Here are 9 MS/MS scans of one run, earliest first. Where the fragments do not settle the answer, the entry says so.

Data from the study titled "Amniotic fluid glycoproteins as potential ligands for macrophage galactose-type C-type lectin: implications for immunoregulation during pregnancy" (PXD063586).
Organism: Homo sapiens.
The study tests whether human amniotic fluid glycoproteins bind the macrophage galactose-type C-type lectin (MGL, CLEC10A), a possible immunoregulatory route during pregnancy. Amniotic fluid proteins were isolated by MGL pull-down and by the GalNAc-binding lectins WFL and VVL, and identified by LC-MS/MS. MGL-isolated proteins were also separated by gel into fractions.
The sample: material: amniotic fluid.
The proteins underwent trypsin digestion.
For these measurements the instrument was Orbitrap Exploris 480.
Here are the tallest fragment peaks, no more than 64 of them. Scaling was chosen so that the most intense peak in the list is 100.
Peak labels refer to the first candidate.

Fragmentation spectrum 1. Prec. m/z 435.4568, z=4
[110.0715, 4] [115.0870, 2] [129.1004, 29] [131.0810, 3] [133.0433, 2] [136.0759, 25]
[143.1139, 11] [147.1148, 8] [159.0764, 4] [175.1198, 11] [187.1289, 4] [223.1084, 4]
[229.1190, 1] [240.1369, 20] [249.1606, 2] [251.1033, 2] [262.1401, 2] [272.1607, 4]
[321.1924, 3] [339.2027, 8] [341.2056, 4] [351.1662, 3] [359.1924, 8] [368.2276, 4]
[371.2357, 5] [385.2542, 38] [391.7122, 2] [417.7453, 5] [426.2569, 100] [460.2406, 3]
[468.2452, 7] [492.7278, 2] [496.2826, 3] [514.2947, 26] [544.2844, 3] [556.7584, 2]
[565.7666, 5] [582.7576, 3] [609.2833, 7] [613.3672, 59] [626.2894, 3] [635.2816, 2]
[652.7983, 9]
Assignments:
mz,ion
147.1148,y1
262.1401,y2
359.1924,y3
460.2406,y4
391.7122,y6^2+
565.7666,y9^2+
652.7983,y11^2+
159.0764,b2
272.1607,b3
609.2833,b6
556.7584,y9-H2O^2+
131.0810,a2
110.0715,H immonium
133.0433,C(cam) immonium
136.0759,Y immonium
Best hit: TGIYSSTSC[Carbamidomethyl]HK[Carbamidomethyl]TPDK
Confidence: 0.35
Next best: TGIYSSTSC[Carbamidomethyl]H[Carbamidomethyl]KTPDK (0.35); something unlisted (0.30)
The doubt is over which residue is modified.

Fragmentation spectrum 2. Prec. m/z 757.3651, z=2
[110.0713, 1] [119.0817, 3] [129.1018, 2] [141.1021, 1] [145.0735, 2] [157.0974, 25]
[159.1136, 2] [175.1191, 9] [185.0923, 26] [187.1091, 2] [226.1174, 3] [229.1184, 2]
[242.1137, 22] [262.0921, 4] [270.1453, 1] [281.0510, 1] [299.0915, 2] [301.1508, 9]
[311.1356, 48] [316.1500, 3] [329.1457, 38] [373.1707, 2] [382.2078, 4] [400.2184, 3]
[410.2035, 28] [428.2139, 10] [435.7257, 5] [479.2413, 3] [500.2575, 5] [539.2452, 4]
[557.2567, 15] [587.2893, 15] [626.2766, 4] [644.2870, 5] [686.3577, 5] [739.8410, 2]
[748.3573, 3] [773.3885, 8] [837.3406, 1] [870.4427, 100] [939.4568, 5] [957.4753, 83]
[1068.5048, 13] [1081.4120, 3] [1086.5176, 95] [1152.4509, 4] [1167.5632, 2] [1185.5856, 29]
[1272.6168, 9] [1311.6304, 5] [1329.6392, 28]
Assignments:
mz,ion
175.1191,y1
500.2575,y4
587.2893,y5
686.3577,y6
773.3885,y7
870.4427,y8
435.7257,y8^2+
957.4753,y9
479.2413,y9^2+
1086.5176,y10
1185.5856,y11
1272.6168,y12
1329.6392,y13
185.0923,b2
242.1137,b3
329.1457,b4
428.2139,b5
557.2567,b6
644.2870,b7
939.4568,y9-H2O
1068.5048,y10-H2O
1311.6304,y13-H2O
311.1356,b4-H2O
410.2035,b5-H2O
539.2452,b6-H2O
626.2766,b7-H2O
157.0974,a2
301.1508,a4
400.2184,a5
748.3573,parent-H2O^2+
159.1136,SV-CO internal
187.1091,SV internal
229.1184,VE internal
316.1500,SVE internal
373.1707,GSVE internal
110.0713,H immonium
Best hit: [Delta:H(2)C(2)]-SAGSVESPSVSSTHR
Confidence: 0.90
Matched intensity: 95%
Species: Homo sapiens

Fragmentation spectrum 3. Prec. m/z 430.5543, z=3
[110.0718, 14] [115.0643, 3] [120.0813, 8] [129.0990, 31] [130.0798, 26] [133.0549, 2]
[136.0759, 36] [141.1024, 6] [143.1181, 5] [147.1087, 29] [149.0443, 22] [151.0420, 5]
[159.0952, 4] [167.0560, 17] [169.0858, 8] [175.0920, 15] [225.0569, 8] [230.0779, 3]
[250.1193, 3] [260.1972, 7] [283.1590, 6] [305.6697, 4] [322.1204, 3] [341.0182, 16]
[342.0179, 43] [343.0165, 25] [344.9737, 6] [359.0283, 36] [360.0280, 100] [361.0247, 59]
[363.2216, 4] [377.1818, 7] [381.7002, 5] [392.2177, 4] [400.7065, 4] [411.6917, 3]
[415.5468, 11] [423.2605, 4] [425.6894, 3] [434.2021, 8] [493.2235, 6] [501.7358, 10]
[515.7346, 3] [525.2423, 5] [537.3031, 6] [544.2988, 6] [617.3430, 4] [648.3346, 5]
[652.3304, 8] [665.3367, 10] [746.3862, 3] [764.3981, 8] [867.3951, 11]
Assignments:
mz,ion
260.1972,y2
423.2605,y3
537.3031,y4
652.3304,y5
544.2988,y8^2+
525.2423,b4
377.1818,b6^2+
867.3951,b7
434.2021,b7^2+
515.7346,b8^2+
425.6894,b7-NH3^2+
110.0718,H immonium
136.0759,Y immonium
Best hit: DSHK[Carbamidomethyl]IDNYLK
Confidence: 0.55
Next best: DSH[Carbamidomethyl]KIDNYLK (0.20); something unlisted (0.25)
The doubt is over which residue is modified.

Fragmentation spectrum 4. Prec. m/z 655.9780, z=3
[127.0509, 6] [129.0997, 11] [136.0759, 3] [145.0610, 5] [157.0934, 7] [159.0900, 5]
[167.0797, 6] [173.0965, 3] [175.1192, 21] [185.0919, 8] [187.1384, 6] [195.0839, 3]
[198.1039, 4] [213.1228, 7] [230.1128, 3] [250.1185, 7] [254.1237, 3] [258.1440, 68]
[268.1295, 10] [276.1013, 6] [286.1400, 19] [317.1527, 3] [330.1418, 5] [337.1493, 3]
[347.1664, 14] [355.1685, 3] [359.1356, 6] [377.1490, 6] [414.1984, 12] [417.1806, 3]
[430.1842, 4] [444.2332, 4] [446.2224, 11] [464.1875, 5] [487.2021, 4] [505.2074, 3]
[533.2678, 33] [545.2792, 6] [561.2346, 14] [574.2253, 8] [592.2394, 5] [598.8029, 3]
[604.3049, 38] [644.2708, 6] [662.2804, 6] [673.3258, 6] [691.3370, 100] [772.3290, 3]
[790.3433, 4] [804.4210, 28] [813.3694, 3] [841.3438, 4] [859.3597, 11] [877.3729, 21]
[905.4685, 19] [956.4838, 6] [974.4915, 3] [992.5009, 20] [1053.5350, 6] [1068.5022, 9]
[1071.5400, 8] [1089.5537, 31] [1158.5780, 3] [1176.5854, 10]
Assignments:
mz,ion
175.1192,y1
347.1664,y3
533.2678,y5
604.3049,y6
691.3370,y7
804.4210,y8
905.4685,y9
992.5009,y10
1089.5537,y11
545.2792,y11^2+
1176.5854,y12
286.1400,b2
414.1984,b3
561.2346,b4
662.2804,b5
790.3433,b6
877.3729,b7
330.1418,y3-NH3
673.3258,y7-H2O
444.2332,y9-H2O^2+
974.4915,y10-H2O
1071.5400,y11-H2O
1158.5780,y12-H2O
268.1295,b2-H2O
644.2708,b5-H2O
772.3290,b6-H2O
813.3694,b7-CH4SO
859.3597,b7-H2O
145.0610,a1
258.1440,a2
167.0797,SP-H2O internal
185.0919,SP internal
230.1128,TQ internal
276.1013,QM[Oxidation] internal
359.1356,QM[Oxidation]T-H2O internal
377.1490,QM[Oxidation]T internal
505.2074,QM[Oxidation]TQ internal
Best hit: [Carbamidomethyl]-DIQM[Oxidation]TQSPSTLSASVGDR
Confidence: 0.65
Next best: D[Carbamidomethyl]IQM[Oxidation]TQSPSTLSASVGDR (0.10); something unlisted (0.25)
The doubt is over which residue is modified.

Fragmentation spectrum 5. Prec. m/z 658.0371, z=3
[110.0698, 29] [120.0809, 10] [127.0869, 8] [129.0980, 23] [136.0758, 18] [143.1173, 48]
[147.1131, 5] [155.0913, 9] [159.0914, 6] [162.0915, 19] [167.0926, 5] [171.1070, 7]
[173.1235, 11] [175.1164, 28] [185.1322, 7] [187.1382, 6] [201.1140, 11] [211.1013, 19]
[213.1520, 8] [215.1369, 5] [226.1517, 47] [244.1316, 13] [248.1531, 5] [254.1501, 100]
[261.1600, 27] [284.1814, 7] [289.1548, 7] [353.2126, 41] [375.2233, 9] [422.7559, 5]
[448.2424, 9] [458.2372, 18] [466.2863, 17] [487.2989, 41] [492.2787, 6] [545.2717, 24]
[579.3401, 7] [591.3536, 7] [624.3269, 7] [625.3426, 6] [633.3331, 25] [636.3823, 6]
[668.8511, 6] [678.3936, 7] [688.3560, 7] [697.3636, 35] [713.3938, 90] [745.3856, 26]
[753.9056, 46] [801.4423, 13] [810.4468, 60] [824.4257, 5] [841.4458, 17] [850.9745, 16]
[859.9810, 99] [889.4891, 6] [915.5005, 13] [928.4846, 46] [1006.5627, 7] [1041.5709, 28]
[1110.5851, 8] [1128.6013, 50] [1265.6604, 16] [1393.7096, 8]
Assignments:
mz,ion
175.1164,y1
487.2989,y4
713.3938,y6
841.4458,y7
928.4846,y8
1041.5709,y9
1128.6013,y10
1265.6604,y11
633.3331,y11^2+
668.8511,y12^2+
1393.7096,y13
697.3636,y13^2+
753.9056,y14^2+
810.4468,y15^2+
859.9810,y16^2+
254.1501,b2
422.7559,b8^2+
824.4257,y7-NH3
1110.5851,y10-H2O
624.3269,y11-H2O^2+
688.3560,y13-H2O^2+
745.3856,y14-NH3^2+
801.4423,y15-H2O^2+
850.9745,y16-H2O^2+
915.5005,y17-NH3^2+
226.1517,a2
110.0698,H immonium
Best hit: [Delta:H(2)C(2)]-VQVLLGAHSLSQPEPSKR
Confidence: 0.75
Next best: something unlisted (0.25)

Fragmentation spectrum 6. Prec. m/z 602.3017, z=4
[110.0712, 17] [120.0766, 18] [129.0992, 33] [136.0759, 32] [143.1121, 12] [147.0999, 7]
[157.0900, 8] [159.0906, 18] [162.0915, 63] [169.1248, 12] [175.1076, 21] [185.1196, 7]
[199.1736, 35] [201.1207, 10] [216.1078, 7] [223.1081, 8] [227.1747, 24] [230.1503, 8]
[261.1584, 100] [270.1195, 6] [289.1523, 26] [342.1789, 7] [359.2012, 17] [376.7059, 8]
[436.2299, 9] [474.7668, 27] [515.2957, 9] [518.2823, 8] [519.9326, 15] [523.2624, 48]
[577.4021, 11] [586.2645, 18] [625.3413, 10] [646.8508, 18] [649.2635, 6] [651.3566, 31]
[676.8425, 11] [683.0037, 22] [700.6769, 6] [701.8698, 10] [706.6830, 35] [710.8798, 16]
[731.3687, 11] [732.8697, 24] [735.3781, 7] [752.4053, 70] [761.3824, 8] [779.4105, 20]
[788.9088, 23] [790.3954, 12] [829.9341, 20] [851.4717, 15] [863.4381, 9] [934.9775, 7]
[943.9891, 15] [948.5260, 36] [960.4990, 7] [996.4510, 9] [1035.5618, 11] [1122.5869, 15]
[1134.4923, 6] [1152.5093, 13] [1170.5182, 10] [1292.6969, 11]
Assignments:
mz,ion
436.2299,y3
523.2624,y4
651.3566,y5
752.4053,y6
376.7059,y6^2+
851.4717,y7
948.5260,y8
474.7668,y8^2+
1035.5618,y9
518.2823,y9^2+
1122.5869,y10
1292.6969,y12
646.8508,y12^2+
710.8798,y13^2+
779.4105,y14^2+
829.9341,y15^2+
943.9891,y17^2+
683.0037,y18^3+
289.1523,b2
649.2635,b5
586.2645,b10^2+
706.6830,b19^3+
735.3781,y6-NH3
701.8698,y13-H2O^2+
934.9775,y17-H2O^2+
342.1789,b3-H2O
261.1584,a2
230.1503,TK internal
110.0712,H immonium
136.0759,Y immonium
Best hit: [Delta:H(2)C(2)]-VYAC[Carbamidomethyl]EVTHQGLSSPVTKSFNR
Confidence: 0.65
Next best: something unlisted (0.35)

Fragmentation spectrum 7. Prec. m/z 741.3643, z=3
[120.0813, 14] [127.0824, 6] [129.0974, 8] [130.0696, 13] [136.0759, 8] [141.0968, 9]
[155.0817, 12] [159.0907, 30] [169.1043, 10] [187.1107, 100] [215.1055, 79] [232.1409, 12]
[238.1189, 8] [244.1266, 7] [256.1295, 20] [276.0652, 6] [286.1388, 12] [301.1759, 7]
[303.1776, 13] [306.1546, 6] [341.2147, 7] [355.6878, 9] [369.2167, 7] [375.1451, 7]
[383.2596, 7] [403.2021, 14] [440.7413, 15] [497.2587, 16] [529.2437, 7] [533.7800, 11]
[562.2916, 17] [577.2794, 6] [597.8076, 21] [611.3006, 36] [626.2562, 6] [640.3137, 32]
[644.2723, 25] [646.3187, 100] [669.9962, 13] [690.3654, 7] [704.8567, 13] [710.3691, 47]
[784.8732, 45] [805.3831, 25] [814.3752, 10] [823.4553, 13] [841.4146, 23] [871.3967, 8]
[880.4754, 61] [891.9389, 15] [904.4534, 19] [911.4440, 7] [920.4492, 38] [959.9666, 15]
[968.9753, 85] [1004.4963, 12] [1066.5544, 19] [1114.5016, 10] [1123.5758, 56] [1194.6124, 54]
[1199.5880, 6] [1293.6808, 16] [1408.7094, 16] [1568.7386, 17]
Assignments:
mz,ion
232.1409,y2
303.1776,y3
497.2587,y4
611.3006,y5
306.1546,y5^2+
710.3691,y6
355.6878,y6^2+
823.4553,y7
880.4754,y8
440.7413,y8^2+
1066.5544,y9
533.7800,y9^2+
1123.5758,y10
562.2916,y10^2+
1194.6124,y11
597.8076,y11^2+
1293.6808,y12
1408.7094,y13
704.8567,y13^2+
1568.7386,y14
784.8732,y14^2+
841.4146,y15^2+
891.9389,y16^2+
920.4492,y17^2+
968.9753,y18^2+
646.3187,y18^3+
1004.4963,y19^2+
669.9962,y19^3+
215.1055,b2
286.1388,b3
814.3752,b8
911.4440,y17-H2O^2+
959.9666,y18-H2O^2+
187.1107,a2
155.0817,PG internal
238.1189,PGT-H2O internal
256.1295,PGT internal
276.0652,C[Carbamidomethyl]D internal
529.2437,PGTLC[Carbamidomethyl] internal
644.2723,PGTLC[Carbamidomethyl]D internal
159.0907,W immonium
Best hit: DVAPGTLC[Carbamidomethyl]DVAGWGIVNH[Carbamidomethyl]AGR
Confidence: 0.90
Matched intensity: 82%
Species: Homo sapiens

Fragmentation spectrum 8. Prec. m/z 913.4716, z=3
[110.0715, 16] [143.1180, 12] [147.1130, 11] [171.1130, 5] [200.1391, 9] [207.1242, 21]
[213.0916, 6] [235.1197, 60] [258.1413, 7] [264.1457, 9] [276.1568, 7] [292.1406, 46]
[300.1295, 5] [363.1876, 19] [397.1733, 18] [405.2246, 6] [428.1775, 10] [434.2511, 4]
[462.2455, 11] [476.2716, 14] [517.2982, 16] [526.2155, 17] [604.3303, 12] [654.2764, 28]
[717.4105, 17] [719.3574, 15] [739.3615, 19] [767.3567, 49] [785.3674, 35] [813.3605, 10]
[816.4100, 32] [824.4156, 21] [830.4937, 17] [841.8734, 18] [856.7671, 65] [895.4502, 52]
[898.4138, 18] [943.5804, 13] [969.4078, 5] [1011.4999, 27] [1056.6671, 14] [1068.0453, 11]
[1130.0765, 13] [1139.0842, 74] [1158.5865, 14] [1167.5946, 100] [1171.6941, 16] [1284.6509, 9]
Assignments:
mz,ion
147.1130,y1
276.1568,y2
363.1876,y3
476.2716,y4
604.3303,y5
717.4105,y6
830.4937,y7
943.5804,y8
1056.6671,y9
1171.6941,y10
1167.5946,y20^2+
824.4156,y21^3+
1284.6509,y22^2+
856.7671,y22^3+
171.1130,b2
405.2246,b4
841.8734,b15^2+
898.4138,b16^2+
1011.4999,b18^2+
1068.0453,b19^2+
1158.5865,y20-H2O^2+
143.1180,a2
428.1775,PDSQ internal
110.0715,H immonium
Best hit: AVPHPDSQPDTIDH[Carbamidomethyl]DLLLLQLSEK
Confidence: 0.30
Next best: AVPH[Carbamidomethyl]PDSQPDTIDHDLLLLQLSEK (0.25); AVPHPDSQPDTID[Carbamidomethyl]HDLLLLQLSEK (0.05); AVPHPDSQPD[Carbamidomethyl]TIDHDLLLLQLSEK (0.05); something unlisted (0.35)
The doubt is over which residue is modified.

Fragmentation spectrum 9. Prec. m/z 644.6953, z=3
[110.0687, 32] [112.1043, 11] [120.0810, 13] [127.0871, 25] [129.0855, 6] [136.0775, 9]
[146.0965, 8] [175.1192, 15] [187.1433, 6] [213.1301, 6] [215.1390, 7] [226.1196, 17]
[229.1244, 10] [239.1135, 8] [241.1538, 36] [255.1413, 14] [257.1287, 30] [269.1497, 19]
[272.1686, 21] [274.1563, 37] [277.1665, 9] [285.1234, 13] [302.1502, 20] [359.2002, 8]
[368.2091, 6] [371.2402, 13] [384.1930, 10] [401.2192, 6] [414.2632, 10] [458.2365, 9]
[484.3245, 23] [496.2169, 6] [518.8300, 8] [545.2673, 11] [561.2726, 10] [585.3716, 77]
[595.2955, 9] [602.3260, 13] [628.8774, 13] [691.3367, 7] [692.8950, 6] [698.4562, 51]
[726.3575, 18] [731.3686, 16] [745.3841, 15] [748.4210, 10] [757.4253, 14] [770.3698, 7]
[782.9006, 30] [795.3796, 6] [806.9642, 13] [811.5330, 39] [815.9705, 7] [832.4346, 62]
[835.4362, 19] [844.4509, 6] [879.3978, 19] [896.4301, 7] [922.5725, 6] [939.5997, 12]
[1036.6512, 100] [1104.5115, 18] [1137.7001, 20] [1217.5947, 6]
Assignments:
mz,ion
175.1192,y1
272.1686,y2
371.2402,y3
484.3245,y4
585.3716,y5
698.4562,y6
811.5330,y7
939.5997,y8
1036.6512,y9
518.8300,y9^2+
1137.7001,y10
815.9705,y14^2+
302.1502,b2
401.2192,b3
795.3796,b6
896.4301,b7
561.2726,b9^2+
922.5725,y8-NH3
628.8774,y11-H2O^2+
757.4253,y13-H2O^2+
806.9642,y14-H2O^2+
285.1234,b2-NH3
384.1930,b3-NH3
879.3978,b7-NH3
1104.5115,b9-NH3
1217.5947,b10-NH3
127.0871,a1
274.1563,a2
187.1433,LT-CO internal
215.1390,LT internal
226.1196,PQ internal
239.1135,HT internal
496.2169,EQHT internal
120.0810,F immonium
Best hit: [Delta:H(2)C(2)]-QFVEQHTPQLLTLVPR
Confidence: 0.60
Next best: something unlisted (0.40)